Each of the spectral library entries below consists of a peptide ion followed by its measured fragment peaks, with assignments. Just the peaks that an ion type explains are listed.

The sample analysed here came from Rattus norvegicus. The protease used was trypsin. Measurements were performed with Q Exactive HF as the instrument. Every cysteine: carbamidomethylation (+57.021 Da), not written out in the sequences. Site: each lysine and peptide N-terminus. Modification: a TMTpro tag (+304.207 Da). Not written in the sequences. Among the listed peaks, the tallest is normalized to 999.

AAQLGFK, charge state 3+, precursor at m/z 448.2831
120.081:723 F immonium
143.118:12 internal LG-CO
171.113:18 internal LG
177.102:141 internal GF-CO
200.103:22 internal AQ
205.097:13 internal GF
305.214:121 tag ion
348.256:59 a(1)
376.251:397 b(1)
419.293:42 a(2)
451.319:755 y(1)
547.352:137 a(3)
558.319:36 b(3)-NH3
575.347:999 b(3)
598.388:306 y(2)
655.409:447 y(3)
660.436:22 a(4)
671.404:15 b(4)-NH3
688.431:70 b(4)
728.426:47 b(5)-NH3
745.452:157 b(5)
768.493:71 y(4)
Confidence: 99%